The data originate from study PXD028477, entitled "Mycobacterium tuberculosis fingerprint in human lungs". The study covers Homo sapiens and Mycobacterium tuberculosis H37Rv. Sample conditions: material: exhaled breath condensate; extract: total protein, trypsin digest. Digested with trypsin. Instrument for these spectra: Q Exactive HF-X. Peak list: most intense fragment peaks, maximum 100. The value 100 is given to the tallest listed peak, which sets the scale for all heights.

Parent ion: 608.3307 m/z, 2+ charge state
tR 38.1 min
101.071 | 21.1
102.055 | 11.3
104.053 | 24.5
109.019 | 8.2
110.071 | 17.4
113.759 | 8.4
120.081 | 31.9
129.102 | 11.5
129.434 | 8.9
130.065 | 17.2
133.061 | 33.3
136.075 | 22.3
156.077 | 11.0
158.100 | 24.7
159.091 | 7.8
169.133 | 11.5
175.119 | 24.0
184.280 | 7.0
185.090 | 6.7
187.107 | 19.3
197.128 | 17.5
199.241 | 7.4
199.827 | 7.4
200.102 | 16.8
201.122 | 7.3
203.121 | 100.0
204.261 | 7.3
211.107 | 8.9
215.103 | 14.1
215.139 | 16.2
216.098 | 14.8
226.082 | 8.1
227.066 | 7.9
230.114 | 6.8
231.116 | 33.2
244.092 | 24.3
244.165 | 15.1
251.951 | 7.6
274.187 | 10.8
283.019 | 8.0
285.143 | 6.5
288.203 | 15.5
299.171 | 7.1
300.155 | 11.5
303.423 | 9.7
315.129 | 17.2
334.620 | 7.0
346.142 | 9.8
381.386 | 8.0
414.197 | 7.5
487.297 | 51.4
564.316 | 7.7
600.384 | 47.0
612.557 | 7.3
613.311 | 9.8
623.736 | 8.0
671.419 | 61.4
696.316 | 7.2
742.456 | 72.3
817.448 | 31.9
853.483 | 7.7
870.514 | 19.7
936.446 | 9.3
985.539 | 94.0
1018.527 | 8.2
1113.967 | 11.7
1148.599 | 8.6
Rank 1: MVDQAALGAAIR
Certainty: 0.99
Modified residues: none
Chemical formula: C51H90N16O16S
Calculated monoisotopic mass: 1214.6441 Da
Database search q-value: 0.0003
Species: Mycobacterium tuberculosis
Neutral mass: 1214.647 Da
Peaks accounted for: Imm-Q at 101.071, Imm-M at 104.053, y1+ at 175.119, int VD-CO at 187.107, int QA at 200.102, a2+ at 203.121, int VD at 215.103, int DQ-CO at 216.098, b2+ at 231.116, int DQ at 244.092, y2+ at 288.203, int DQA at 315.129, b3+ at 346.142, int VDQA at 414.197, y5+ at 487.297, y6+ at 600.384, y7+ at 671.419, y8+ at 742.456, y9-NH3+ at 853.483, y9+ at 870.514, y10+ at 985.539